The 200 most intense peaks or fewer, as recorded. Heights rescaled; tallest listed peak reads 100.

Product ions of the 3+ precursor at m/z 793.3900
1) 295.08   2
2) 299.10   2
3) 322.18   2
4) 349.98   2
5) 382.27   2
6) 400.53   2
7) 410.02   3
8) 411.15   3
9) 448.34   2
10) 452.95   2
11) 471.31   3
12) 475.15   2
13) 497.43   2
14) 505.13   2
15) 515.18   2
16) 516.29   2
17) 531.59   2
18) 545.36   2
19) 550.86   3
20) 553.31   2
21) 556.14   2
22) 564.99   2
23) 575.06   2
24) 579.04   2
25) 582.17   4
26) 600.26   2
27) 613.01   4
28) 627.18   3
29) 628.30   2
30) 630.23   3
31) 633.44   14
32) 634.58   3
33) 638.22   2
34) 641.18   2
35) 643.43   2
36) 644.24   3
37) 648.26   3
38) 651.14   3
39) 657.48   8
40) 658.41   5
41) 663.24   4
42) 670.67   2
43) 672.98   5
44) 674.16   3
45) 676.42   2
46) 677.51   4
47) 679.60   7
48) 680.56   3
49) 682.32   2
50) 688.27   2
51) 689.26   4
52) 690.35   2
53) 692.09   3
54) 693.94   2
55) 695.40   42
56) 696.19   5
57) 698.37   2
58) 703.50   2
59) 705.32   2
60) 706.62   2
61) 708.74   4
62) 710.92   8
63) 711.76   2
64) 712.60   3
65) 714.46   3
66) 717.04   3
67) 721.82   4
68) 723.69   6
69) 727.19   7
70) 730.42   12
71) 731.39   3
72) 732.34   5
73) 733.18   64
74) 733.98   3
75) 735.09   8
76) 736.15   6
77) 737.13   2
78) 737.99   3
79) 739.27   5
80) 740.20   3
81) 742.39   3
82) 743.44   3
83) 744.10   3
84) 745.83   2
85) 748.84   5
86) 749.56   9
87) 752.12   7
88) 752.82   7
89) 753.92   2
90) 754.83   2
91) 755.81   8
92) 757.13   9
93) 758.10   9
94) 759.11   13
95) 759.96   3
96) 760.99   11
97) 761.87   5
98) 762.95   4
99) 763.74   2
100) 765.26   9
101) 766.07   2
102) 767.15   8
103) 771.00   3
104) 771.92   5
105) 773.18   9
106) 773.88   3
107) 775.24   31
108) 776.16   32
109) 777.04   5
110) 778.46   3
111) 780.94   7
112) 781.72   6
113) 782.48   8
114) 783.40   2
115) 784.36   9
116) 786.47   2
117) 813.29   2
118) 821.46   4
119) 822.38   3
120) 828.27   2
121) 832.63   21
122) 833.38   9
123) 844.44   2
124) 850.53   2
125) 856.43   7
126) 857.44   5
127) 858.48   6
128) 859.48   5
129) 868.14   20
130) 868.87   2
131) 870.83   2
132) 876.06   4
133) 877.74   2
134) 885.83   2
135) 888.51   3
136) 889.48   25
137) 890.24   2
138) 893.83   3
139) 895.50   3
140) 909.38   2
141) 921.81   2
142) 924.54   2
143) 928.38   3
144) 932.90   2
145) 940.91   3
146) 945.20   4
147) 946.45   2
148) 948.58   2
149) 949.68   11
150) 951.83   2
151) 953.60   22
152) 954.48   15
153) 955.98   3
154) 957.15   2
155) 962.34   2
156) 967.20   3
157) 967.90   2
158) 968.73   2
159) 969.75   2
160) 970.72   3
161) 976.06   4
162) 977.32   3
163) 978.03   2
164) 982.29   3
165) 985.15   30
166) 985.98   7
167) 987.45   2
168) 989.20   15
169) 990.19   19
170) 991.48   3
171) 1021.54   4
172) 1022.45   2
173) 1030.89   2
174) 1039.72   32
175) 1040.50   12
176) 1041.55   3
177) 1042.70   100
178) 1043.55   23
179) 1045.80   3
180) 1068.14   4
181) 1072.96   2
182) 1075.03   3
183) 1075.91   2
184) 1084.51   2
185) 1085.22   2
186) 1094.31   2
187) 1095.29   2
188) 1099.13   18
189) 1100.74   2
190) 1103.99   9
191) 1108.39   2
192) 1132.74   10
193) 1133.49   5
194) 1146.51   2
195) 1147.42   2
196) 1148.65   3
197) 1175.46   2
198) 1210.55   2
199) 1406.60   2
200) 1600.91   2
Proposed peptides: {"LANDGSGIGAALLAASHSQYADIY": 0.90}
Modified residues: none
Formula: C104H160N28O36
Calculated monoisotopic mass: 2377.1550 Da
Backbone bonds with an ion: 7 of 23
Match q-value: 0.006
Precursor neutral mass: 2377.148 Da
Order not shown by the fragments: L1-G5, S6-A10, A11-Q19
Fragment ions: b5 (471.31) | y5 (644.24) | b10 (856.43) | b19^2 (868.14) | b20^2 (949.68) | b21^2 (985.15) | b22^2 (1042.70) | b23^2 (1099.13)

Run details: The protease here was trypsin. Precursor fragmentation: CID. Low-resolution MS/MS; allow 0.5 m/z on fragment masses.